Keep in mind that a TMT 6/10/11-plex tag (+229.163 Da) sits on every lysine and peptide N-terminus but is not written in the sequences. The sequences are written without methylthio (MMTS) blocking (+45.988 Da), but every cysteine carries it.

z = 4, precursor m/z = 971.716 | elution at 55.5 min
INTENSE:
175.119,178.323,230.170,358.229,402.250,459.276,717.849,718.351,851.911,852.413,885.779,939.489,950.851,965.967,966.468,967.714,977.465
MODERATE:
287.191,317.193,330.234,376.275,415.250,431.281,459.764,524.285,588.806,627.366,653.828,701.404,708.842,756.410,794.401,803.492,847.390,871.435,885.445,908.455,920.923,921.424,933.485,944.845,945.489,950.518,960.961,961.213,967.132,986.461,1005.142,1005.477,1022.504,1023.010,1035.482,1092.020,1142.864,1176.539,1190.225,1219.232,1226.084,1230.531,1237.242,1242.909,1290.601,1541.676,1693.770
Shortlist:
- GATPAEDDEDKDIDLFGSDEEEEDKEAAR, confident
Modified residues: only the fixed ones; Intensity explained: 67%; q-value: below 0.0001; From protein: Elongation factor 1-delta (Eef1d, P57776); Protein positions: 145-173; Protein's organism: Mus musculus; Order not fixed by the main ion series: P4-A5, E9-D10, G17-D19, K25-E26
Peaks accounted for: 175.119 (y1+ +R) | 317.193 (y3+ +AA) | 803.492 (y5+ +KE) | 402.250 (y5++) | 459.764 (y6++ +D) | 524.285 (y7++ +E) | 588.806 (y8++ +E) | 717.849 (y10++ +EE) | 1693.770 (y13+ +GSD) | 847.390 (y13++) | 920.923 (y14++ +F) | 977.465 (y15++ +L) | 885.445 (y19+++) | 1005.142 (y22+++ +DED) | 287.191 (b1+ +G) | 358.229 (b2+ +A) | 459.276 (b3+ +T) | 627.366 (b5+ +PA) | 756.410 (b6+ +E) | 871.435 (b7+ +D) | 986.461 (b8+ +D) | 1230.531 (b10+ +ED) | 794.401 (b11++ +K) | 851.911 (b12++ +D) | 908.455 (b13++ +I) | 965.967 (b14++ +D) | 1022.504 (b15++ +L) | 1237.242 (b28+++) | 708.842 (y10-H2O++) | 330.234 (a2+) | 431.281 (a3+) | 701.404 (int DKDI) | 230.170 (cleaved tag) | 718.351 (y10++ M+1) | 852.413 (b12++ M+1) | 885.779 (y19+++ M+1) | 921.424 (y14++ M+1) | 966.468 (b14++ M+1) | 1005.477 (y22+++ M+1) | 1023.010 (b15++ M+1)

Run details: Sample organism: Mus musculus. The sample: strain: C57BL/6J; material: quadriceps muscle; extract: TiO2 phosphopeptide enrichment (acetyl-lysine flow-through); sex: female; mixed groups: young, aged, aged + Corylin, pooled reference. The digest was prepared with trypsin. Tandem mass spectra were obtained on Orbitrap Fusion Lumos.